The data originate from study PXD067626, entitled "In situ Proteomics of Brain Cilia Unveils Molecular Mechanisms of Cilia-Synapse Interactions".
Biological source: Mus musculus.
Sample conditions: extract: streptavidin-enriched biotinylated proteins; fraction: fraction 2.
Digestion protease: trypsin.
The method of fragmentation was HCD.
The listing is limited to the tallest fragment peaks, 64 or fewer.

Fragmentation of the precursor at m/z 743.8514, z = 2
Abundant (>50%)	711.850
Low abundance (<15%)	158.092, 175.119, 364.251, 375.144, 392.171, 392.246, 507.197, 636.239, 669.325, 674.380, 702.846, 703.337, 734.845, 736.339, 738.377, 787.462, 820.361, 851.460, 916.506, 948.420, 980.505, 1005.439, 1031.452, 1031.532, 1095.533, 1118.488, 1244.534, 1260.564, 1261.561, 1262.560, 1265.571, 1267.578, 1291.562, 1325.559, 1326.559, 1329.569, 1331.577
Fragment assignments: 175.119 y1, 392.171 y3, 507.197 y4, 636.239 y5, 820.361 y7, 948.420 y8, 392.246 b1, 738.377 b4, 851.460 b5, 980.505 b6, 1095.533 b7, 158.092 y1-NH3, 375.144 y3-NH3, 1031.452 y9-CH4SO, 674.380 b4-CH4SO, 787.462 b5-CH4SO, 916.506 b6-CH4SO, 1031.532 b7-CH4SO, 364.251 a1, 711.850 parent-CH4SO++, 734.845 parent-H2O++
Assignment: (tmtpro)-SM(ox)QAIEDC(cam)GR
Probability correct: 99%
Modifications: a TMTpro tag on the N-terminus, oxidation on M2 and carbamidomethylation on C8
Molecular formula: C52[13C]7H100N16[15N]2O22S2
Calculated monoisotopic mass: 1485.6877 Da
Error: +0.4 ppm
Cleavages seen: 8 of 9
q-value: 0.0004
Organism: Mus musculus
Precursor neutral mass: 1485.688 Da